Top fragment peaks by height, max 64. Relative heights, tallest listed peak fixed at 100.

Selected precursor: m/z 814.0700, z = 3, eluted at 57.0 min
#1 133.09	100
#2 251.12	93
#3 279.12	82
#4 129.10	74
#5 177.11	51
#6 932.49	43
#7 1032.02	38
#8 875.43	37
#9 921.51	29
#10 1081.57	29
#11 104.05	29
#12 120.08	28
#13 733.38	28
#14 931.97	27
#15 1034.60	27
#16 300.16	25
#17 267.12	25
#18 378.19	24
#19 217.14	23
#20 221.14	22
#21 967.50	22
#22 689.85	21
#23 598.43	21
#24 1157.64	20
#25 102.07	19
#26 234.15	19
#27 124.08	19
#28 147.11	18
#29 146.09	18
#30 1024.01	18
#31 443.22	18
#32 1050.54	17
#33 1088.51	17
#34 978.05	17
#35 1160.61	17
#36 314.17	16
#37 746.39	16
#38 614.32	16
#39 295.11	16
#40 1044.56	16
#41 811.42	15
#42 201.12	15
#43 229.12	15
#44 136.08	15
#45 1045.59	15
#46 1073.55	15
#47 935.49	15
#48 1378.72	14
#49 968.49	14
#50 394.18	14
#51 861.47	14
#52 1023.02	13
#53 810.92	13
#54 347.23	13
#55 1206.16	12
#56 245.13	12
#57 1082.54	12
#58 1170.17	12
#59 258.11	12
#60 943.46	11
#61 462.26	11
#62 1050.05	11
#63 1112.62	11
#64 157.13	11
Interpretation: MFVEALEEIAM[+15.9949]DIAKEAADLSK
Reliability: firm, 99%
Calculated monoisotopic mass: 2439.1913 Da
Precursor error: -1.3 ppm
Bonds covered: 16 of 21
Protein match: Archaeal histone A (HMmA, Q6M085)
Observed mass: 2439.188 Da
Peak annotations:
ion	m/z
a2	251.12
b2	279.12
y1-H2O	129.10
y19^2+	1032.02
y16^2+	875.43
imm. M	104.05
imm. F	120.08
y7	733.38
y17^2+	931.97
internal VEA	300.16
b3	378.19
y18^2+	967.50
y13^2+	689.85
y2	234.15
y1	147.11
internal EALE	443.22
y11	1160.61
internal EAL	314.17
y14^2+	746.39
y15^2+ isotope	811.42
internal LS	201.12
internal VE	229.12
y10	1045.59
y18-CH4SO^2+	935.49
y8	861.47
y19-H2O^2+	1023.02
y15^2+	810.92
y3	347.23
internal AAD	258.11
y4	462.26

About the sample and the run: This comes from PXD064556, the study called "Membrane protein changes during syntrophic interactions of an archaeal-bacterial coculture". Species listed for the study: Nitratidesulfovibrio vulgaris str. Hildenborough and Methanococcus maripaludis S2. Experimental condition: treatment: monoculture; material: whole cells; medium: CCMA medium, anaerobic, 37 °C; time: stationary phase. Protein cleavage by trypsin. Fragment spectra were generated by HCD and measured on Orbitrap Exploris 480.